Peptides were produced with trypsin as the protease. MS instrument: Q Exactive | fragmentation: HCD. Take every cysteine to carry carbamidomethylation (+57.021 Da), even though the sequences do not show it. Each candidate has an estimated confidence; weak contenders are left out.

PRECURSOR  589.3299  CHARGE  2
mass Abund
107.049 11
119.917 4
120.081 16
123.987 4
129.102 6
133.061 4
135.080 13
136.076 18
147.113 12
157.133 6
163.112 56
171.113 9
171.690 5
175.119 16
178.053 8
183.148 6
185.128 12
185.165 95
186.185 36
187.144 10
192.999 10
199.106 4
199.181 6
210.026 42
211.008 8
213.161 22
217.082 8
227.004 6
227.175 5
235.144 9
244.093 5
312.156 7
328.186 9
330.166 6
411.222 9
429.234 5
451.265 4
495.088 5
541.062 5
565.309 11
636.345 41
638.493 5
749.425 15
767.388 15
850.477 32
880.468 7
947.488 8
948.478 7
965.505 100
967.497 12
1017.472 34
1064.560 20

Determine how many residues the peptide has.
Length: 10 residues.

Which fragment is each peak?
m/z 175.119: y1
m/z 451.265: y3
m/z 565.309: y4
m/z 636.345: y5
m/z 749.425: y6
m/z 850.477: y7
m/z 965.505: y8
m/z 213.161: b2
m/z 328.186: b3
m/z 429.234: b4
m/z 947.488: y8-H2O
m/z 948.478: y8-NH3
m/z 411.222: b4-H2O
m/z 185.165: a2
m/z 157.133: internal LA-CO
m/z 185.128: internal LA
m/z 217.082: internal DT
m/z 312.156: internal DTL-H2O
m/z 330.166: internal DTL
m/z 136.076: imm(Y)

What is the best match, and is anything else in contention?
IVDTLANYLR
Chance of being right: 0.99